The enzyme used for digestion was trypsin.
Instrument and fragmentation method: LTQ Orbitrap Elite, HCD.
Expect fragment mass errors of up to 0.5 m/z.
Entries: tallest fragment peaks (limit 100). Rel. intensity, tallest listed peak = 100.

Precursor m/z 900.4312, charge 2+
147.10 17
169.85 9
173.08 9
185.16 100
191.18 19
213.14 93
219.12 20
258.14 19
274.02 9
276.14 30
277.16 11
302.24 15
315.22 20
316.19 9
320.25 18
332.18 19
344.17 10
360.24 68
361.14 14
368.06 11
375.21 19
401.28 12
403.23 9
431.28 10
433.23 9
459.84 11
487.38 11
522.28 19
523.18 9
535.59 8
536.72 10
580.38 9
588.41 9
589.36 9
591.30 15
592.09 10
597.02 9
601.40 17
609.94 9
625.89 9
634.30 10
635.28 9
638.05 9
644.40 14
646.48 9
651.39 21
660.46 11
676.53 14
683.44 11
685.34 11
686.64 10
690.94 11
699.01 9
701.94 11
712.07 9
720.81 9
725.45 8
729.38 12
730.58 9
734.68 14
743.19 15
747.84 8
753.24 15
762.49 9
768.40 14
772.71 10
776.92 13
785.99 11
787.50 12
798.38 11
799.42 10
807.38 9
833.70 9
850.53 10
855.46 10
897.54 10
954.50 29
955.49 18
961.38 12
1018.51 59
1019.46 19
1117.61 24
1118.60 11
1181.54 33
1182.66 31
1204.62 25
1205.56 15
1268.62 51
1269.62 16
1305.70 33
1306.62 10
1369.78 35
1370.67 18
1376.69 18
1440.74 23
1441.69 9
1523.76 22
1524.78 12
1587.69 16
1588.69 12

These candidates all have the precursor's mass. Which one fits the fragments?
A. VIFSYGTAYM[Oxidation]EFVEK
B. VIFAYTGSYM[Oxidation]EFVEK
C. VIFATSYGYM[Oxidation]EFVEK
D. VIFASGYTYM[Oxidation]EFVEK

The answer is C. Series b and y, matched ions: 16 for A, 17 for B, 22 for C and 17 for D.

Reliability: 99%
Identified fragments: 147.10 (y(1)), 185.16 (a(2)), 213.14 (b(2)), 258.14 (y(2)-H2O), 276.14 (y(2)), 332.18 (a(3)), 360.24 (b(3)), 361.14 (b(3) M+1), 375.21 (y(3)), 403.23 (a(4)), 431.28 (b(4)), 522.28 (y(4)), 523.18 (y(4) M+1), 591.30 (y(9) 2+ or a(6)), 601.40 (b(6)-H2O), 634.30 (y(5)-NH3), 651.39 (y(5)), 685.34 (y(11) 2+), 720.81 (y(12) 2+), 798.38 (y(6)), 961.38 (y(7)), 1018.51 (y(8)), 1019.46 (y(8) M+1), 1181.54 (y(9)), 1268.62 (y(10)), 1269.62 (y(10) M+1), 1369.78 (y(11)), 1370.67 (y(11) M+1), 1440.74 (y(12)), 1441.69 (y(12) M+1), 1587.69 (y(13)), 1588.69 (y(13) M+1)